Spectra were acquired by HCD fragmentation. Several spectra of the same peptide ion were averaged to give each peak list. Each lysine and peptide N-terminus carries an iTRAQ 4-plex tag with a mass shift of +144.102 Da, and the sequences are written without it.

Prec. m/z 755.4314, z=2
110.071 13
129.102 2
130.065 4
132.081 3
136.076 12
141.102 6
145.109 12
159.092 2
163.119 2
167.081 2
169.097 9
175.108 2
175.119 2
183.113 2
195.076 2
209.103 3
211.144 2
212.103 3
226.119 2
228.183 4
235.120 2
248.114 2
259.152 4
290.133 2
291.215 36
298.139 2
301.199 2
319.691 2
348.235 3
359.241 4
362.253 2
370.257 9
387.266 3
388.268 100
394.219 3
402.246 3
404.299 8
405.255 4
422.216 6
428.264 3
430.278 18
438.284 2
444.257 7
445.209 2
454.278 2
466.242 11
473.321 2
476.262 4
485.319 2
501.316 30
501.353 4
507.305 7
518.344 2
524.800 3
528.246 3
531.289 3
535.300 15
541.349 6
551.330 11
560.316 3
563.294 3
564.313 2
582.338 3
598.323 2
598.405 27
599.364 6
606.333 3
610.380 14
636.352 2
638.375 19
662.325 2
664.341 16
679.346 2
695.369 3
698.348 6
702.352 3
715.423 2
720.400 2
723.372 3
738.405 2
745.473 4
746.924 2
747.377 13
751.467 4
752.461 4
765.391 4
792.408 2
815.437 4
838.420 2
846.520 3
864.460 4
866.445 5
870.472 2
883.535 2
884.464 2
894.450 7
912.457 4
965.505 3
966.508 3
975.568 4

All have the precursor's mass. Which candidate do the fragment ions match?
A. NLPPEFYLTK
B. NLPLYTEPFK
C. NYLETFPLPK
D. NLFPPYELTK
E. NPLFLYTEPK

The answer is NYLETFPLPK, option C.

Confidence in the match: confident, 99%
Annotation:
291.22 y1 +K
388.27 y2 +P
501.35 y3 +L
598.41 y4 +P
745.47 y5 +F
846.52 y6 +T
975.57 y7 +E
259.15 b1 +N
422.22 b2 +Y
535.30 b3 +L
664.34 b4 +E
765.39 b5 +T
912.46 b6 +F
370.26 y2-18
747.38 b5-18
894.45 b6-18
394.22 a2
507.31 a3
636.35 a4
884.46 a6
746.92 p-17^2
211.14 internal PL
136.08 immonium Y
145.11 whole tag